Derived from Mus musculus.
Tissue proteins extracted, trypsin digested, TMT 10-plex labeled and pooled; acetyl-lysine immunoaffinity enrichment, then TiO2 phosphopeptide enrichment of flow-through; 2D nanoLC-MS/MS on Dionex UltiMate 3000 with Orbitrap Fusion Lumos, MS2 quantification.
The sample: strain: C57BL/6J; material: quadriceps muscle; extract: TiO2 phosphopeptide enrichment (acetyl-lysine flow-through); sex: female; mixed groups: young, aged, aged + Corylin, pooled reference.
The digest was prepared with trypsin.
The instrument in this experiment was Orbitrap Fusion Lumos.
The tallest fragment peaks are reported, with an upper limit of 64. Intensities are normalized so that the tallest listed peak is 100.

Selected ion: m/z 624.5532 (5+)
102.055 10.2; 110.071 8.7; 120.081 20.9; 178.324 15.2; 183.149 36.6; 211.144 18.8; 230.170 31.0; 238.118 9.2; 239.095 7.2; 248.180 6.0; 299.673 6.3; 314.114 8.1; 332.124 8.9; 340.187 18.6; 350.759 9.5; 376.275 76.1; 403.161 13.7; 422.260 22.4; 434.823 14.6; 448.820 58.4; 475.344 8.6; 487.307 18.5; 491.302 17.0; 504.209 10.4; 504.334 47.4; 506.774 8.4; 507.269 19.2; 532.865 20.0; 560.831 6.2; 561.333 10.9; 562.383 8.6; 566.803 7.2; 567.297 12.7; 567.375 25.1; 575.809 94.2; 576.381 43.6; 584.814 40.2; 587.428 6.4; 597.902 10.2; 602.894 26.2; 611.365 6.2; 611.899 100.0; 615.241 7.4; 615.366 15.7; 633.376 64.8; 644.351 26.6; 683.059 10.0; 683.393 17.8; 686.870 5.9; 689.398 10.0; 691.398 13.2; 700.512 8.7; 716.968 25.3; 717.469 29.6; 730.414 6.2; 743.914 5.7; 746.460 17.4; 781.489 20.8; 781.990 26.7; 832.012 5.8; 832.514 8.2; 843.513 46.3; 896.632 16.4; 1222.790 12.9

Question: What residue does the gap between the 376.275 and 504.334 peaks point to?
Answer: Difference 128.059, in line with glutamine (Q) (residue mass 128.059).

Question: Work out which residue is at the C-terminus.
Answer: Lysine [K].

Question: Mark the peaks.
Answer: y1 376.28 | y2 504.33 | y3 633.38 | y4 746.46 | y5 843.51 | y5^2+ 422.26 | y21^5+ 507.27 | b1 587.43 | b2 700.51 | b2^2+ 350.76 | b4 896.63 | b4^2+ 448.82 | b6^2+ 532.87 | b7^2+ 576.38 | b8 1222.79 | b8^2+ 611.90 | b10^2+ 716.97 | b11^2+ 781.49 | b12^2+ 832.01 | y2-NH3 487.31 | y3-H2O 615.37 | b7-H2O^2+ 567.38 | b8-H2O^2+ 602.89 | internal-LP-CO 183.15 | internal-LP 211.14 | internal-PLE 340.19 | immonium E 102.06 | immonium F 120.08 | intact tag 230.17 | b10^2+ isotope 717.47 | b11^2+ isotope 781.99 | b12^2+ isotope 832.51

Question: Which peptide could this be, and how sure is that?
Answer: [TMT6plex]-K[TMT6plex]LPVPASAPLETAS[Phospho]FDLPIEQK[TMT6plex]
Confidence in the match: 0.95